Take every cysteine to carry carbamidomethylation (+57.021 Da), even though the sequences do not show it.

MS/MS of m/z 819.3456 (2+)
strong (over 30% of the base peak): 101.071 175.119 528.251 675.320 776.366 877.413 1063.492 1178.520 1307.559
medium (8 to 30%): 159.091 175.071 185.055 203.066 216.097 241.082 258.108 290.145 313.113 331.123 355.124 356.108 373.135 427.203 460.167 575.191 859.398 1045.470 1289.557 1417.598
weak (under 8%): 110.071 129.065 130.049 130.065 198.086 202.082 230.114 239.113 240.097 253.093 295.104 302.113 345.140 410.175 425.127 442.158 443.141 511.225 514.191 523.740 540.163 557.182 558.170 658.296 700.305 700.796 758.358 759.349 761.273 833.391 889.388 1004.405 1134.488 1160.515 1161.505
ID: DSQEDWTTFTHDR
How sure: confident, 99%
Mods: none
Elemental formula: C69H96N20O27
Theoretical neutral mass: 1636.6754 Da
Mass error: +0.8 ppm
Intensity explained: 89%
Residues the ladder does not order: D1-S2
Identified fragments:
- 101.071: imm Q
- 110.071: imm H
- 159.091: imm W
- 175.071: a2
- 175.119: y1
- 185.055: b2-H2O
- 198.086: internal SQ-H2O
- 203.066: b2
- 216.097: internal SQ
- 230.114: internal QE-CO
- 239.113: internal TH
- 240.097: internal QE-H2O
- 253.093: internal HD
- 258.108: internal QE
- 290.145: y2
- 302.113: internal DW
- 313.113: b3-H2O
- 331.123: b3
- 345.140: internal SQE
- 355.124: internal QED-H2O
- 373.135: internal QED
- 410.175: y3-NH3
- 427.203: y3
- 442.158: b4-H2O
- 443.141: b4-NH3
- 460.167: b4
- 511.225: y4-NH3
- 523.740: y8-NH3++
- 528.251: y4
- 557.182: b5-H2O
- 558.170: b5-NH3
- 575.191: b5
- 658.296: y5-NH3
- 675.320: y5
- 758.358: y6-H2O
- 761.273: b6
- 776.366: y6
- 859.398: y7-H2O
- 877.413: y7
- 1063.492: y8
- 1160.515: y9-H2O
- 1178.520: y9
- 1289.557: y10-H2O
- 1307.559: y10
- 1417.598: y11-H2O

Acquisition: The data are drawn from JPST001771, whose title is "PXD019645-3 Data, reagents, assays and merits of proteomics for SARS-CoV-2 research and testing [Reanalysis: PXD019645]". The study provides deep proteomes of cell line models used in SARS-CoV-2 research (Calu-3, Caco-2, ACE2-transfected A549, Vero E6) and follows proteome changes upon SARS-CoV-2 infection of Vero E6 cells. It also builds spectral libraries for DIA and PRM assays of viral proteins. Recorded for this sample: material: cells. Protease: trypsin. Measurements were performed with Orbitrap Fusion Lumos as the instrument.